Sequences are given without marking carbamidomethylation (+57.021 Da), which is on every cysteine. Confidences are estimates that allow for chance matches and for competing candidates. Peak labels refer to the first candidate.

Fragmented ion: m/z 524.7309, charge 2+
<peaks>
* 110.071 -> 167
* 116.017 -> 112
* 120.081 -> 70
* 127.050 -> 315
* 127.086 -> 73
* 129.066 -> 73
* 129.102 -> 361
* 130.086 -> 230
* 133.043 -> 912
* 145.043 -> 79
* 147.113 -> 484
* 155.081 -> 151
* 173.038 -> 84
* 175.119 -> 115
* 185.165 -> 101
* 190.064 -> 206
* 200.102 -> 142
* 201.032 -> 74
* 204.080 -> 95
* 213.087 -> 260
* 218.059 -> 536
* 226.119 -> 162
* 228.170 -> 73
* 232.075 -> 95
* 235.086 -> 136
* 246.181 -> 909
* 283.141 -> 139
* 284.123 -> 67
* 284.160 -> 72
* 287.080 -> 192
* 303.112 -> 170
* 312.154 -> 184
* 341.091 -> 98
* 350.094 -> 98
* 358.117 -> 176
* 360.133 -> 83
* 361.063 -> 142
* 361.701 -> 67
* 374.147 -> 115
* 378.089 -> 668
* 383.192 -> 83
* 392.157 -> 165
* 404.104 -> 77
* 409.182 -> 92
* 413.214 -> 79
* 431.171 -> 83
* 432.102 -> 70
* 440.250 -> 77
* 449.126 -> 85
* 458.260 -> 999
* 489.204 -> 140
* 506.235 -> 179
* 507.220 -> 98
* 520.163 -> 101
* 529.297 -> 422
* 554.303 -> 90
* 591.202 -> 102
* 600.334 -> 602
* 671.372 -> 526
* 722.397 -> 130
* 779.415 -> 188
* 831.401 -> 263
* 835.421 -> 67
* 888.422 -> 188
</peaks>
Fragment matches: y1-H2O+ at 129.102; y1-NH3+ at 130.086; a1+ at 133.043; y1+ at 147.113; a2+ at 190.064; internal CA-CO at 204.080; internal PD at 213.087; b2+ at 218.059; y2-H2O+ at 228.170; internal CA at 232.075; y2+ at 246.181; internal APD at 284.123; internal CAA at 303.112; internal PDV at 312.154; a3+ at 350.094; internal GCAA at 360.133; internal CAAA at 374.147; b3+ at 378.089; internal APDV at 383.192; y4-H2O+ at 440.250; b4+ at 449.126; y4+ at 458.260; b5+ at 520.163; y5+ at 529.297; b6+ at 591.202; y6+ at 600.334; y7+ at 671.372; y8+ at 831.401; y9+ at 888.422
Top candidate: CGCAAAPDVK
Conf.: 0.99
Formula: C41H69N13O15S2
Precursor error: -0.5 ppm
Explained intensity: 68%
Backbone bonds with an ion: 8 of 9
From protein: Tenascin (TNC, P24821)
Position in protein: 111-120
Species: Homo sapiens
Residues the ladder does not order: P7-D8

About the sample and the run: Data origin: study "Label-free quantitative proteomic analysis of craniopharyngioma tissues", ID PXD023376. The sample material stems from Homo sapiens. Sample details: material: tumor tissue; clinical group: papillary craniopharyngioma. enzyme=trypsin. MS instrument: Q Exactive Plus | fragmentation: HCD.